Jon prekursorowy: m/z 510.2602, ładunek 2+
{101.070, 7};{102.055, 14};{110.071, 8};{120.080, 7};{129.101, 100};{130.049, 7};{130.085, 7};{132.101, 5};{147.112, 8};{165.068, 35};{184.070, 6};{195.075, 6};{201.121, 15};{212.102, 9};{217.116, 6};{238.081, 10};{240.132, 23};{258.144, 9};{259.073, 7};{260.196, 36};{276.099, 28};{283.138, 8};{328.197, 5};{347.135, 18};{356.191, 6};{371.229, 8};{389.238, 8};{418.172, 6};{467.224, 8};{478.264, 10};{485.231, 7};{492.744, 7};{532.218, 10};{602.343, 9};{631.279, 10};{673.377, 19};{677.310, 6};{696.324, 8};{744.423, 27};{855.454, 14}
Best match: M(ox)QAANVEKL
Conf.: 99%
Not ruled out: -
PTMs: oxidation on M1; Molecular formula: C42H74N12O15S; Bonds covered: 7 of 8; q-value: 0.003; Species: Blautia producta; Observed mass: 1018.506 Da; Cleavage: one end was not made by the enzyme
Fragment ions: 132.101 [y1], 260.196 [y2], 389.238 [y3], 602.343 [y5], 673.377 [y6], 744.423 [y7], 276.099 [b2], 347.135 [b3], 418.172 [b4], 532.218 [b5], 631.279 [b6], 371.229 [y3-H2O], 328.197 [y6-H2O++], 855.454 [y8-NH3], 212.102 [b2-CH4SO], 259.073 [b2-NH3], 283.138 [b3-CH4SO], 696.324 [b7-CH4SO], 478.264 [prec-CH4SO++], 356.191 [internal-AANV], 101.070 [Q immonium], 102.055 [E immonium]

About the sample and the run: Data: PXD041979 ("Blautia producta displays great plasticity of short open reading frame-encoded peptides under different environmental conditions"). Sample species: Blautia producta ATCC 27340 = DSM 2950. Conditions of this sample: strain: DSM 2950; genome: CP039126; material: cells; time: exponential phase; medium: YCFA; extract: low-molecular-weight fraction, basic depletion (ACN/TEAB). Proteins were digested with trypsin. MS/MS fragmentation: HCD.